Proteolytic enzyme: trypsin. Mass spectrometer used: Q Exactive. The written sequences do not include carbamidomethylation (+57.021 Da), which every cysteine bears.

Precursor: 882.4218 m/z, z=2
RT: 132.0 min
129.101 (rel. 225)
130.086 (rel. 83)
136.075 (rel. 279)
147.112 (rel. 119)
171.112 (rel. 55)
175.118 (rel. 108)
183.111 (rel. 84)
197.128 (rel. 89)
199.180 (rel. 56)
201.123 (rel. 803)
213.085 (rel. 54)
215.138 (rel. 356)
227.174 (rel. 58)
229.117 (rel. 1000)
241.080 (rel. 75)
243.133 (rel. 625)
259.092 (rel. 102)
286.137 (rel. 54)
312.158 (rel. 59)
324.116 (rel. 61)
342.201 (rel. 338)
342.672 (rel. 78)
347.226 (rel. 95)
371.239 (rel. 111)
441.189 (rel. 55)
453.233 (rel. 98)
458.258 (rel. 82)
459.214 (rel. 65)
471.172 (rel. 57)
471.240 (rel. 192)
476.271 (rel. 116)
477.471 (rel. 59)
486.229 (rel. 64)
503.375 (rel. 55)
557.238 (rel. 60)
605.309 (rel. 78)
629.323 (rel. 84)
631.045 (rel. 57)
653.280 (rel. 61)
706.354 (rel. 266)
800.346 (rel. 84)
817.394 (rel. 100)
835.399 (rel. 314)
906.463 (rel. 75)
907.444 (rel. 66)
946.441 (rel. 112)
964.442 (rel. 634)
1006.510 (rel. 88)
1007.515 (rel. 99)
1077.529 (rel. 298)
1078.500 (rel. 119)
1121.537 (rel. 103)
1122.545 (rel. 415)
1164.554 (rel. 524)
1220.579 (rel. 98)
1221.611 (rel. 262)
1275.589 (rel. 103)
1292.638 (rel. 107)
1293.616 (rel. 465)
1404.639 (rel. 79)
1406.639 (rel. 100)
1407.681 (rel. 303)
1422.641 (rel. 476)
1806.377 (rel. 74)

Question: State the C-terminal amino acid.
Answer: Lysine, written K.

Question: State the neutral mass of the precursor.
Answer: The calculation (m/z − 1.00728) × 2 returns 1762.829 Da.

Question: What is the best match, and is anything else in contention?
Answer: DLLEESLEETEETVK - 0.99

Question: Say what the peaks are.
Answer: y1-H2O = 129.10, y1-NH3 = 130.09, y1 = 147.11, LL-CO internal = 199.18, a2 = 201.12, LE-CO internal = 215.14, LL internal = 227.17, b2 = 229.12, EE-H2O internal = 241.08, LE internal = 243.13, EE internal = 259.09, b3 = 342.20, y3 = 347.23, b4-H2O = 453.23, y4-H2O = 458.26, b4 = 471.24, y4 = 476.27, y5 = 605.31, y6 = 706.35, y7-H2O = 817.39, y7 = 835.40, y8-H2O = 946.44, y8 = 964.44, y9 = 1077.53, y10 = 1164.55, y11-H2O = 1275.59, y11 = 1293.62, y12-H2O = 1404.64, y12 = 1422.64

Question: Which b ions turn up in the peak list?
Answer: b2, b3 and b4.

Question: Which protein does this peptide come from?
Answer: Uncharacterized protein (MEDL_59639, A0A8S3V066), residues 31 to 45.